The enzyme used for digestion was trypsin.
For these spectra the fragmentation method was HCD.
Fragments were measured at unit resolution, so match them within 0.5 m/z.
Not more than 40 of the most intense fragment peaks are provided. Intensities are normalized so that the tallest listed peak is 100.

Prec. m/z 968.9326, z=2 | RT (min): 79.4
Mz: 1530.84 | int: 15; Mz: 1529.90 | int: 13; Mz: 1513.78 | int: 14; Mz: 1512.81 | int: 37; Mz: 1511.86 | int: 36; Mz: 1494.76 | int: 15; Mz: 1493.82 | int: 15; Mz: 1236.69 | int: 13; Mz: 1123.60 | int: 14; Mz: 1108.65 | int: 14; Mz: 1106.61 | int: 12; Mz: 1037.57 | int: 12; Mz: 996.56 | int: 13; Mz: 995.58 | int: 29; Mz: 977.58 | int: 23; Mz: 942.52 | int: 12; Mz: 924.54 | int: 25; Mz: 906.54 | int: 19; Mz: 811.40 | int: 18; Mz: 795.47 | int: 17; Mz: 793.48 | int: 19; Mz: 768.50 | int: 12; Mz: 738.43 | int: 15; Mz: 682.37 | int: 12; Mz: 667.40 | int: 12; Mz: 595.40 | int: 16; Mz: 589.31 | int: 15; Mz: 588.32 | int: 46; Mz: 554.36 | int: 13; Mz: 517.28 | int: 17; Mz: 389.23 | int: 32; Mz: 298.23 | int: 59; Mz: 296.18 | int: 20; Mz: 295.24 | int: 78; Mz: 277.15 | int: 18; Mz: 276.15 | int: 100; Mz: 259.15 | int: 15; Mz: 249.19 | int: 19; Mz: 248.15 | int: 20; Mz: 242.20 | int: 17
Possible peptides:
1. DC(+57.02)LQALEDGHDTSSIYL, 99%
Modifications: carbamidomethylation on C2
Formula: C81H125N21O32S
Calculated monoisotopic mass: 1935.8520 Da
Precursor error: -0.7 ppm
Bonds covered: 7 of 16
Observed mass: 1935.851 Da
Assigned peaks:
y2+: 295.24
y10++: 554.36
y11+: 1236.69
b2+: 276.15
b3+: 389.23
b4+: 517.28
b5+: 588.32
y14-H2O+: 1530.84
b2-NH3+: 259.15
a2+: 248.15
b5+ iso1: 589.31